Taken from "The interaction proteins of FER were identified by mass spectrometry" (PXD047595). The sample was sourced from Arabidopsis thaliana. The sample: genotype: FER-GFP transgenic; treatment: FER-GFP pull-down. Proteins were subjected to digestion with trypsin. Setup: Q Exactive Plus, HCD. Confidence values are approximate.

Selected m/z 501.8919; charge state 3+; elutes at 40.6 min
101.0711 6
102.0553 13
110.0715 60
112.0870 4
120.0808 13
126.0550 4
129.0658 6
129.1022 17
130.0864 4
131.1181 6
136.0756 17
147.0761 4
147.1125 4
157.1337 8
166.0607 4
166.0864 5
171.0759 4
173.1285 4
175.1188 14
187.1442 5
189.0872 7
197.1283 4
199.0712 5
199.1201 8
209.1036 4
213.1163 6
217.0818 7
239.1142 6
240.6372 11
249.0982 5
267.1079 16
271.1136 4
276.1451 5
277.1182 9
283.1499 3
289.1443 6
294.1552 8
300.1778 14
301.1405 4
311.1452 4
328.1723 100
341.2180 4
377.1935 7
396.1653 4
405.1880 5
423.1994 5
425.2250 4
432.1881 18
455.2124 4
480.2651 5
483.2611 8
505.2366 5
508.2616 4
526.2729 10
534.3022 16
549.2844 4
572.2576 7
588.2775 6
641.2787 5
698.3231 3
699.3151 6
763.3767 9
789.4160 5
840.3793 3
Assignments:
| m/z | ion |
|---|---|
| 166.09 | y1 |
| 432.19 | y3 |
| 588.28 | y5 |
| 328.17 | b3 |
| 425.23 | b4 |
| 213.12 | b4++ |
| 572.26 | b5 |
| 277.12 | y2-H2O |
| 698.32 | y6-H2O |
| 699.32 | y6-NH3 |
| 311.15 | b3-NH3 |
| 508.26 | b5-CH4SO |
| 641.28 | b6-H2O |
| 300.18 | a3 |
| 189.09 | internal SE-CO |
| 199.07 | internal SE-H2O |
| 217.08 | internal SE |
| 239.11 | internal HE-CO |
| 249.10 | internal HE-H2O |
| 267.11 | internal HE |
| 294.16 | internal GVH |
| 423.20 | internal GVHE |
| 101.07 | imm(Q) |
| 102.06 | imm(E) |
| 110.07 | imm(H) |
| 112.09 | imm(R-NH3) |
| 120.08 | imm(F) |
Interpretation: RGNPM[Oxidation]SEQGVHEF
Probability: 0.99
Modifications: oxidation on M5; Elemental formula: C62H94N20O22S; Precursor mass error: -2.2 ppm; Bonds covered: 6 of 12; Observed mass: 1502.654 Da; Peptide ends: one end was not made by the enzyme; Order not shown by the fragments: R1-N3, S6-Q8, G9-V10, H11-E12